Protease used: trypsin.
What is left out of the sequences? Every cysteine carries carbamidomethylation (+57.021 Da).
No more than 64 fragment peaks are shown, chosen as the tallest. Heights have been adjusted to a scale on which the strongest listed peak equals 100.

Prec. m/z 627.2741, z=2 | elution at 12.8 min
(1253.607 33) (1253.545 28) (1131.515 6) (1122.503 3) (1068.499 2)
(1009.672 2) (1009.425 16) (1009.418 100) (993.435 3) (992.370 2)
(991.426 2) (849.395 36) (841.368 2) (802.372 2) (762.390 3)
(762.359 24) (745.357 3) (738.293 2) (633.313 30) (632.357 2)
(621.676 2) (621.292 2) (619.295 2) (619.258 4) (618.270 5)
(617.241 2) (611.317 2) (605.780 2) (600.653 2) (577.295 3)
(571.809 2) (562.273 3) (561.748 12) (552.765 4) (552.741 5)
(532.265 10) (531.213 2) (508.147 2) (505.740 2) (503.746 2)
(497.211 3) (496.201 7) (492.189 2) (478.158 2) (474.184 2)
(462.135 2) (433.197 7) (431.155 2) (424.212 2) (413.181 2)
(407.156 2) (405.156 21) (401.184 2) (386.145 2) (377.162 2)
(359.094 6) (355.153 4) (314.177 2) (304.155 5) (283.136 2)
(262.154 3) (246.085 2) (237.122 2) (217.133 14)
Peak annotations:
  304.155 y2 +ER
  433.197 y3 +E
  532.265 y4 +V
  633.313 y5 +T
  762.359 y6 +E
  849.395 y7 +S
  1009.425 y8 +C
  1122.503 y9 +I
  561.748 y9^2
  405.156 b3 +MIC
  492.189 b4 +S
  991.426 y8-18
  992.370 y8-17
  496.201 y8-18^2
  552.741 y9-18^2
  474.184 b4-18
  217.133 a2
  377.162 a3
  618.270 p-18^2
  478.158 internal-CSET
Proposed peptides:
- MICSETVEER, 0.99
PTMs: only the fixed ones
Chemical formula: C49H84N14O20S2
Monoisotopic mass: 1252.5428 Da
Precursor mass error: -7.3 ppm
Explained intensity: 44%
Bonds covered: 8 of 9
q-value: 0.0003
Measured neutral mass: 1252.534 Da